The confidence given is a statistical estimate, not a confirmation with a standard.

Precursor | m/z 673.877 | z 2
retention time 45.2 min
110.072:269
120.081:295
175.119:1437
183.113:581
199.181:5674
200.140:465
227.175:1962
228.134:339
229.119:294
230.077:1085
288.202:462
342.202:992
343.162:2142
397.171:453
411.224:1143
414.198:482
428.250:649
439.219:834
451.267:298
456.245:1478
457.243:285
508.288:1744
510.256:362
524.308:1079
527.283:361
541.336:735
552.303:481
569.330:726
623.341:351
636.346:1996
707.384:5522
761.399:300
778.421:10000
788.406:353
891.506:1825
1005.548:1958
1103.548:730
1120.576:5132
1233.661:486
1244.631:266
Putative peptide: LLDNLAAQGYIR
How sure: secure
Molecular formula: C60H99N17O18
Backbone bonds with an ion: 11 of 11
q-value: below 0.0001
Protein: UvrABC system protein A (uvrA, A0A6L9JT17)
Position in protein: 165-176
Protein's organism: Photorhabdus laumondii
Measured neutral mass: 1345.739 Da
Order not fixed by the main ion series: none
Fragment assignments:
110.072:269 (unassigned)
120.081:295 (unassigned)
175.119:1437 (y1)
183.113:581 (unassigned)
199.181:5674 (a2)
200.140:465 (int NL-28)
227.175:1962 (b2)
228.134:339 (int NL)
229.119:294 (int LD)
230.077:1085 (int DN)
288.202:462 (y2)
342.202:992 (b3)
343.162:2142 (int LDN)
397.171:453 (unassigned)
411.224:1143 (unassigned)
414.198:482 (int DNLA)
428.250:649 (a4)
439.219:834 (b4-17)
451.267:298 (y3)
456.245:1478 (b4)
457.243:285 (b4 isotope)
508.288:1744 (y4)
510.256:362 (unassigned)
524.308:1079 (unassigned)
527.283:361 (unassigned)
541.336:735 (a5)
552.303:481 (b5-17)
569.330:726 (b5)
623.341:351 (b6-17)
636.346:1996 (y5)
707.384:5522 (y6)
761.399:300 (y7-17)
778.421:10000 (y7)
788.406:353 (unassigned)
891.506:1825 (y8)
1005.548:1958 (y9)
1103.548:730 (y10-17)
1120.576:5132 (y10)
1233.661:486 (y11)
1244.631:266 (unassigned)

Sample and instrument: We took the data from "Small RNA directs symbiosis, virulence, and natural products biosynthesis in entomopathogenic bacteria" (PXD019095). The biological source of the sample is Photorhabdus laumondii. The digest was prepared with trypsin. Measured on Q Exactive.